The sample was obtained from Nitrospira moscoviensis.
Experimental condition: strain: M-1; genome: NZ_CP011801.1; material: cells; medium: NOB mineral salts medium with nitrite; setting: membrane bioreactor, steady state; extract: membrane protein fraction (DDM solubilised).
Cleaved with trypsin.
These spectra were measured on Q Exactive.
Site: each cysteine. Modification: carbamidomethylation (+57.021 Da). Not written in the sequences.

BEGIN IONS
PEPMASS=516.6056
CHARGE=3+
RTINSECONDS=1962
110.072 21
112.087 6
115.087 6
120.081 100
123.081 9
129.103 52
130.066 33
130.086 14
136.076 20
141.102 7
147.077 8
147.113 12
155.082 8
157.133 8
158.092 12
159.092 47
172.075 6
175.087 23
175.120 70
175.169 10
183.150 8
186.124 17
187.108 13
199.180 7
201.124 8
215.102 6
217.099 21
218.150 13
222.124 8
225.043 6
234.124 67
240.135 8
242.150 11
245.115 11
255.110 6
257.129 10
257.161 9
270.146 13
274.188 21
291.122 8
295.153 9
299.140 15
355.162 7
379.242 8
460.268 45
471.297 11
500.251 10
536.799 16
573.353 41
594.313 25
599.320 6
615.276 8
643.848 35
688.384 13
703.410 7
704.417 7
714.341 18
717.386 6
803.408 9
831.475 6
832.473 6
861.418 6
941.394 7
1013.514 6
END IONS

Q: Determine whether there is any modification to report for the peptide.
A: Yes. Modification(s): deamidation on N4.

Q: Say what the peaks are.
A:
y1	175.120
y2	274.188
y3	460.268
y4	573.353
y5	688.384
y6	803.408
y8++	536.799
y9++	594.313
y10++	643.848
y11++	717.386
y1-NH3	158.092
y2-NH3	257.161
y3-NH3++	222.124
a2	234.124
int(VN[Deamidated]-CO)	187.108
int(VN[Deamidated])	215.102
int(N[Deamidated]RID)	500.251
imm. R-NH3	112.087
imm. F	120.081
imm. W	159.092

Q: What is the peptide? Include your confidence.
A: NFVN[Deamidated]RIDDIWVR
Estimated probability: 99%

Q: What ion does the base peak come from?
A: That peak, m/z 120.081, is imm. F: the immonium ion of phenylalanine.

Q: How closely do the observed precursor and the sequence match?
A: The m/z should be 516.6037 in theory, so the error is +3.7 ppm.

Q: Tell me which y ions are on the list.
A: y1, y2, y3, y4, y5, y6, y8, y9, y10 and y11.

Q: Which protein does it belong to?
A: Putative Nitrite oxidoreductase, cytochrome c containing membrane subunit (NITMOv2_3640, A0A0K2GHE3), residues 347 to 358.